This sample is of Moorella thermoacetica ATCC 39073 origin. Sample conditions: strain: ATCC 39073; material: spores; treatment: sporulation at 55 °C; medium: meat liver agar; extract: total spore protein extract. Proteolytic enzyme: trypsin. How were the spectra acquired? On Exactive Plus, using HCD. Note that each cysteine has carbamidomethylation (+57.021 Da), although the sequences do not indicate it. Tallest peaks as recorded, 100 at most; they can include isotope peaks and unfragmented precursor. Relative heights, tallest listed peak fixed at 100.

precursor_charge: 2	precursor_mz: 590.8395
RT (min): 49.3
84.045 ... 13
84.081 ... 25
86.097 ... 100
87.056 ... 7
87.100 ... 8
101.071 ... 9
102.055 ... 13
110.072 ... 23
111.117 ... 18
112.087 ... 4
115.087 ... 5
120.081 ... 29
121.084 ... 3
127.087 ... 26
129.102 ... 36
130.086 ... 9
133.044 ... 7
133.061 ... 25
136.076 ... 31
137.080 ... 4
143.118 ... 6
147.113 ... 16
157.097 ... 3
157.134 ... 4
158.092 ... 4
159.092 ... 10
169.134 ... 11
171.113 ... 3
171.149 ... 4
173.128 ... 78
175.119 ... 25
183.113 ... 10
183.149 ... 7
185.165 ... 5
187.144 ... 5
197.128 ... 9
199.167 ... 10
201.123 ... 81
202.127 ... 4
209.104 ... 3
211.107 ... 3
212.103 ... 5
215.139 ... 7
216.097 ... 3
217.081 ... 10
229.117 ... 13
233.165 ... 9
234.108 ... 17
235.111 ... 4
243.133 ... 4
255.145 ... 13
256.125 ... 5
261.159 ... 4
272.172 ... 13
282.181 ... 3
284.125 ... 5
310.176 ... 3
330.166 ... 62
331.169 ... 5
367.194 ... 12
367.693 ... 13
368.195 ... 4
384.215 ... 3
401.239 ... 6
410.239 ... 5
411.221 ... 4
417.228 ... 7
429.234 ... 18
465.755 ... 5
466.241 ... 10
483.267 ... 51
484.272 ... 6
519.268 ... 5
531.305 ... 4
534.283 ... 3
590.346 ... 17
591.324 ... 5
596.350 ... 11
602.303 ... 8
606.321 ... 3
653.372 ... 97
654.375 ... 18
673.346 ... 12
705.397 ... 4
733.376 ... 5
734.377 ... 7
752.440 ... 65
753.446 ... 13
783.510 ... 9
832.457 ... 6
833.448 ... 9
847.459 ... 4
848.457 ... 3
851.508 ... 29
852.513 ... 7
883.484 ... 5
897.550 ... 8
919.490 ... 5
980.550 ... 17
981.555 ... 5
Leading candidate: SLEVVGLPNPR (0.99)
Modifications: none | Chemical formula: C52H89N15O16 | Monoisotopic mass: 1179.6612 Da | Precursor mass error: +2.8 ppm | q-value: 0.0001 | Observed mass: 1179.664 Da | Order taken from the database: S1-L2, P8-N9
Ion assignments: 84.045: Imm-E-H2O; 86.097: Imm-L/I; 87.056: Imm-N; 87.100: Imm-L/I isotope; 102.055: Imm-E; 112.087: Imm-R-NH3; 129.102: internal-VG-CO; 143.118: internal-GL-CO; 157.097: internal-VG; 158.092: y1-NH3+; 171.113: internal-GL; 173.128: a2+; 175.119: y1+; 183.113: b2-H2O+; 201.123: b2+; 202.127: b2+ isotope; 211.107: internal-EV-H2O; 212.103: internal-PN; 215.139: internal-LE-CO; 229.117: internal-EV; 243.133: internal-LE; 255.145: y2-NH3+; 272.172: y2+; 330.166: b3+; 331.169: b3+ isotope; 401.239: a4+; 411.221: b4-H2O+; 429.234: b4+; 466.241: y4-NH3+; 483.267: y4+; 484.272: y4+ isotope; 596.350: y5+; 653.372: y6+; 654.375: y6+ isotope; 752.440: y7+; 753.446: y7+ isotope; 851.508: y8+; 852.513: y8+ isotope; 980.550: y9+; 981.555: y9+ isotope